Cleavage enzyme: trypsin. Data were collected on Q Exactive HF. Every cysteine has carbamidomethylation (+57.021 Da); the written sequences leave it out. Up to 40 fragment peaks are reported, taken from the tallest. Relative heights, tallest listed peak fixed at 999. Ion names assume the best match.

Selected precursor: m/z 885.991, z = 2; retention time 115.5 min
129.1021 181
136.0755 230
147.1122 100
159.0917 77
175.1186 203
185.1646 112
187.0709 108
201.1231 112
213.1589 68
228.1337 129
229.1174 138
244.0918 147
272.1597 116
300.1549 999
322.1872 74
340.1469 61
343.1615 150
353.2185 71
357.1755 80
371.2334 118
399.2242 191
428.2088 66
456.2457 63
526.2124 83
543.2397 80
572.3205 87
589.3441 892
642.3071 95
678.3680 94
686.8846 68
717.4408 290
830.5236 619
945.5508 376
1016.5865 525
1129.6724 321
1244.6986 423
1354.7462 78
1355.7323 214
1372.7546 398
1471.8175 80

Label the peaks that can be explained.
- 300.1549: b3
- 589.3441: y5
- 830.5236: y7
- 1016.5865: y9
- 1244.6986: y11
- 1372.7546: y12
- 945.5508: y8
- 1129.6724: y10
- 717.4408: y6
- 1355.7323: y12-NH3
- 175.1186: y1
- 399.2242: b4
- 343.1615: int VQD
- 244.0918: int QD
- 229.1174: int DL
- 228.1337: int VQ
- 272.1597: a3
- 185.1646: int LV-CO
- 201.1231: int DL-CO
- 187.0709: b2
- 642.3071: b6
- 678.3680: y12-NH3(2+)
- 572.3205: y5-NH3
- 357.1755: int QDL
- 1471.8175: y13
- 1354.7462: y12-H2O
- 322.1872: y2
- 686.8846: y12(2+)
- 213.1589: int LV
- 456.2457: int DLVQ

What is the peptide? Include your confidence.
ADLVQDLADLKPGIFR - 0.99

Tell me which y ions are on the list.
y1, y2, y5, y6, y7, y8, y9, y10, y11, y12 and y13.

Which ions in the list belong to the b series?
b2, b3, b4 and b6.

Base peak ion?
m/z 300.1549 is labelled b3, which refers to the first 3 residues (ADL), charge 1+.